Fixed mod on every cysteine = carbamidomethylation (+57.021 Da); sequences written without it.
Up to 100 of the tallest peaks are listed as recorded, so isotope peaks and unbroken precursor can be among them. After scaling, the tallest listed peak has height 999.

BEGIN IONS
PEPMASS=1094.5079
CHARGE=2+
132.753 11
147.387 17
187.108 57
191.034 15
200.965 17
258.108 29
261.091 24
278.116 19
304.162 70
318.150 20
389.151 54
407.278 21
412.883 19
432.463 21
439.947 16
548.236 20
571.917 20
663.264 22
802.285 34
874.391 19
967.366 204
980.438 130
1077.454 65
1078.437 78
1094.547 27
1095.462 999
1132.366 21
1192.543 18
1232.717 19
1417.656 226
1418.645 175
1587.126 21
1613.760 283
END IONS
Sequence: SVMEQPVPESTLQVDEDER
Confidence: very likely, 90%
Runners-up: none
Mods: none; Calculated monoisotopic mass: 2187.0001 Da; Error: +0.5 ppm; Share of listed intensity explained: 34%; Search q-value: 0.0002; Organism: Trichoplusia ni; Observed mass: 2187.001 Da
Fragment ions: b2 at 187.108; int(EQ) at 258.108; int(ME) at 261.091; y2 at 304.162; b3 at 318.150; int(MEQ) at 389.151; y4 at 548.236; y5 at 663.264; b9-NH3 at 980.438; y12 at 1417.656; y14 at 1613.760

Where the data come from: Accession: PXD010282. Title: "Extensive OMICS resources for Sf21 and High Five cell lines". Organisms in this study: Spodoptera frugiperda and Trichoplusia ni. Conditions of this sample: strain: High Five; material: cells; extract: tryptic peptides, high pH reversed-phase prefractionated; method: MaxQuant Andromeda peak list, HCD FTMS. Digestion: trypsin. Fragments with a clear isotope pattern were recalculated as singly charged ions.